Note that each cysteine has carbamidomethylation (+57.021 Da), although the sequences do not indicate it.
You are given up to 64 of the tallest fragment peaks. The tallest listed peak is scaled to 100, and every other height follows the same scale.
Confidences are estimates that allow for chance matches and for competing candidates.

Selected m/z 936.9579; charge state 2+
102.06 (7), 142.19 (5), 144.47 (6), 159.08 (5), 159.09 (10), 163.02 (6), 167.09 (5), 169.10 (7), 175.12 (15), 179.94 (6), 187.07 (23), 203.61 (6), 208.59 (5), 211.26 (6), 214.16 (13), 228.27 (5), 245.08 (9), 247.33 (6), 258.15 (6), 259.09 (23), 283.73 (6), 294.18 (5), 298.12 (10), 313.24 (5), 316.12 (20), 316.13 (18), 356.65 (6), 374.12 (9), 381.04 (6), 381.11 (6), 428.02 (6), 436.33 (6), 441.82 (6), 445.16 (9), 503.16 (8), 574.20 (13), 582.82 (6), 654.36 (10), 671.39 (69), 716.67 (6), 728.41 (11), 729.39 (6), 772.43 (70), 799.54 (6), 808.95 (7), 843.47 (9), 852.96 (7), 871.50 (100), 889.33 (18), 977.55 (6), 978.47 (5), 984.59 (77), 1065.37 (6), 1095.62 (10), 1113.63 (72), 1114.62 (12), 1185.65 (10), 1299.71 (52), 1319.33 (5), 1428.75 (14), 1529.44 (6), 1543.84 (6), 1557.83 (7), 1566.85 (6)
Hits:
1. ADEEEWQ(+0.98)IVTPQTGLR - confident, 99%
Modified residues: deamidation on Q7 | Chemical formula: C81H125N21O30 | Monoisotopic mass: 1871.8901 Da | Error: +5.9 ppm | Protein match: Titin (TTN, Q8WZ42) | Protein's organism: Homo sapiens | Precursor neutral mass: 1871.901 Da | Order not shown by the fragments: A1-D2, P11-L15
Fragment annotation: immonium E = 102.06 | a2+ = 159.08 | immonium W = 159.09 | y1+ = 175.12 | b2+ = 187.07 | int DE = 245.08 | int EE = 259.09 | b3+ = 316.12 | int DEE = 374.12 | b4+ = 445.16 | int DEEE = 503.16 | b5+ = 574.20 | y6-NH3+ = 654.36 | y6+ = 671.39 | y7+ = 772.43 | y8+ = 871.50 | b7+ = 889.33 | y9+ = 984.59 | y10-H2O+ = 1095.62 | y10+ = 1113.63 | y11+ = 1299.71 | y12+ = 1428.75

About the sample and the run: The sample is from Homo sapiens. The sample: clinical group: histologically normal; time: adult; material: heart; extract: basic reversed-phase peptide fractionation; method: basic reversed-phase fractionation, LTQ Orbitrap Velos; fraction: 14. The enzyme used for digestion was trypsin. Precursors were fragmented using HCD.